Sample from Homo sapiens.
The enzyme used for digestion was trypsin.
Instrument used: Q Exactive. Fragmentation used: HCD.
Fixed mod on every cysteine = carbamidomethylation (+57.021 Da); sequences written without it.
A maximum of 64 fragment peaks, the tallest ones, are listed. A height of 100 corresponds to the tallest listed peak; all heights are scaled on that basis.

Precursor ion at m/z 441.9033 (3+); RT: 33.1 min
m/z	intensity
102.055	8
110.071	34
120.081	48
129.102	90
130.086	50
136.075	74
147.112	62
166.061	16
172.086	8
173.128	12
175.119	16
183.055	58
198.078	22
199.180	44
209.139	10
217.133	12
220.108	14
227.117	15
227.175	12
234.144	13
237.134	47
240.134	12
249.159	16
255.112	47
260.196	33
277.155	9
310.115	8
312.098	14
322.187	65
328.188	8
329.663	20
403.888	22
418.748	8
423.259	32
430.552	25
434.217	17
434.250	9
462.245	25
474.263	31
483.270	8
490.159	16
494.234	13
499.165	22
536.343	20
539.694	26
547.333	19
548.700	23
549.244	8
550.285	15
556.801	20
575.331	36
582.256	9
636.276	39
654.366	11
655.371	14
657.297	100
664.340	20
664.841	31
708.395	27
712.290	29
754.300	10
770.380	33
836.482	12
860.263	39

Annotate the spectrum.
102.055 Imm-E; 120.081 Imm-F; 129.102 y1-H2O; 130.086 y1-NH3; 136.075 Imm-Y; 147.112 y1; 260.196 y2; 403.888 y10+++; 418.748 y7++; 423.259 y3; 474.263 y8-H2O++; 483.270 y8++; 536.343 y4; 556.801 y9++; 708.395 y6; 836.482 y7

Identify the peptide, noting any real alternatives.
NPFEKGDLYIK
Probability: 0.99
Competing matches: -